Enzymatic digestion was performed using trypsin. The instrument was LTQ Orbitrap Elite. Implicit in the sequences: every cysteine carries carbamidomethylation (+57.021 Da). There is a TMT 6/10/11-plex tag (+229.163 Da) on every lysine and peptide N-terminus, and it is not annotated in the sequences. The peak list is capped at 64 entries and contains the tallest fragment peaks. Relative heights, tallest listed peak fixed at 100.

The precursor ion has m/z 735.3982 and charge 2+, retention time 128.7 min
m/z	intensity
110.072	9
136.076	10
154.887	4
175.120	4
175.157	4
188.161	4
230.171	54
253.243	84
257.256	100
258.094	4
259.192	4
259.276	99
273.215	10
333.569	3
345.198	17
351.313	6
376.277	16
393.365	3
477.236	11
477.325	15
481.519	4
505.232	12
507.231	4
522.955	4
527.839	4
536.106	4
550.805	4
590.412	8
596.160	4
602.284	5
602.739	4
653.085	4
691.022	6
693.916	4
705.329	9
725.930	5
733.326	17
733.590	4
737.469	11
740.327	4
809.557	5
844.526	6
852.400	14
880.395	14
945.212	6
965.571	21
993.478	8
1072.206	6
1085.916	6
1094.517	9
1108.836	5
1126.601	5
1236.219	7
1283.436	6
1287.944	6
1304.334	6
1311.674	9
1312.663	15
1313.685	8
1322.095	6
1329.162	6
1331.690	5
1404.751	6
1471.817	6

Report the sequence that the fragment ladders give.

The neutral mass is 1468.782 Da for the 2+ precursor at m/z 735.3982.

y ladder, read from the C-terminal end, beginning with water plus a proton (19.018):
y1 376.277: +357.259 = K(+229.16)
y2 477.325: +101.048 = T
y3 590.412: +113.087 = L/I
y? 965.571: +375.159 = residues left unassigned
Gap between the last y ion and the whole peptide (MH+): 504.22 = possibly C(+57.02) + D, after taking off the terminal +229.16 (order not shown)

b series, N-terminal residue first, counted from a proton (1.007):
b1 345.198: +344.191 = D with the terminal +229.16
b2 505.232: +160.034 = C(+57.02)
b3 602.284: +97.052 = P
b4 733.326: +131.042 = M
b5 880.395: +147.069 = F
b6 993.478: +113.083 = L/I
b7 1094.517: +101.039 = T
What remains between the final b ion and the whole peptide (MH+, less water)? 357.26 = K(+229.16)

The peptide matched here is DCPMFLTK; its mass is calculated as 1468.782 Da. The steps do not tell L from I, so the letters chosen there are not shown by the ladders.

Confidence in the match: 99%
Assigned peaks: 230.171 cleaved tag | 345.198 b_1 | 376.277 y_1 | 477.236 a_2 | 477.325 y_2 | 505.232 b_2 | 590.412 y_3 | 602.284 b_3 | 705.329 a_4 | 733.326 b_4 | 852.400 a_5 | 880.395 b_5 | 965.571 y_6 | 993.478 b_6 | 1094.517 b_7